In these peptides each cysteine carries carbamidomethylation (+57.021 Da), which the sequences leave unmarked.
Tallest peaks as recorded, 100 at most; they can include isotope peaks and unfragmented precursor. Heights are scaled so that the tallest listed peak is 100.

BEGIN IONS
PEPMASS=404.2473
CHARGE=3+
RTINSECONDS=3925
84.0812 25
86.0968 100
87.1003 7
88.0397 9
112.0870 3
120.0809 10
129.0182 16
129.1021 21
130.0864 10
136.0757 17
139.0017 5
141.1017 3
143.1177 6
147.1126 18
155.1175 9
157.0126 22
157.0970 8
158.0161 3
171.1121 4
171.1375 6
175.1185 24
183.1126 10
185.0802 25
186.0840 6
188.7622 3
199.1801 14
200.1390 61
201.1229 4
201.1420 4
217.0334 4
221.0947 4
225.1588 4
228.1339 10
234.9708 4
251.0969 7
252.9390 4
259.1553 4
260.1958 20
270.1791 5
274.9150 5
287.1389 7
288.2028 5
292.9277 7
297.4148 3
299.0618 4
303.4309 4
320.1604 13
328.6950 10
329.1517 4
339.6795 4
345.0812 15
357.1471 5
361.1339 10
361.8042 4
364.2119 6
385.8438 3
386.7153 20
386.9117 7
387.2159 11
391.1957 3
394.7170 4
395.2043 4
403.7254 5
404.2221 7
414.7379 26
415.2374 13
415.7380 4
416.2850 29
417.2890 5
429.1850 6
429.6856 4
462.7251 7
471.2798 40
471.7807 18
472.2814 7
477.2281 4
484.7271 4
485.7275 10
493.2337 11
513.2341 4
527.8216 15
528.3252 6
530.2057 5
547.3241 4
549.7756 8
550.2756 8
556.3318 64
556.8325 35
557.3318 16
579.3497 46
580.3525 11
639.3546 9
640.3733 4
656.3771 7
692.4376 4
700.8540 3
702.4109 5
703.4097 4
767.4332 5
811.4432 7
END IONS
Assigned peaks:
- y1 +R, 175.1185
- y5, 656.3771
- y5(2+), 328.6950
- y6(2+) +A, 364.2119
- y7(2+) +T, 414.7379
- y8(2+) +L, 471.2798
- y9(2+) +L, 527.8216
- y10(2+) +G, 556.3318
- b2 +VG, 157.0970
- b3 +L, 270.1791
- y5-17, 639.3546
- y7-17, 811.4432
- y10-18(2+), 547.3241
- a2, 129.1021
- imm(L/I), 86.0968
- imm(D), 88.0397
- imm(R-17), 112.0870
- imm(L/I)+i, 87.1003
- y7(2+)+i, 415.2374
- y7(2+)+2i, 415.7380
- y8(2+)+i, 471.7807
- y8(2+)+2i, 472.2814
- y9(2+)+i, 528.3252
- y10(2+)+i, 556.8325
- y10(2+)+2i, 557.3318
Likeliest peptide: VGLLTAPLRDR
Estimated probability: 99%
Other possibilities: n/a
Modifications: none; Formula: C53H95N17O15; Monoisotopic mass: 1209.7194 Da; Matched intensity: 40%; Backbone bonds with an ion: 7 of 10; Taxon: Bacillus atrophaeus; Stretches of unproven order: P7-D10

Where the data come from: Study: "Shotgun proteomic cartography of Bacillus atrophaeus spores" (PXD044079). The analysed material came from Bacillus atrophaeus ATCC 9372. Sample conditions: strain: ATCC 9372; material: spores; extract: SDS-PAGE single band, trypsin digest. Proteins were digested with trypsin. Data acquired on Q Exactive HF.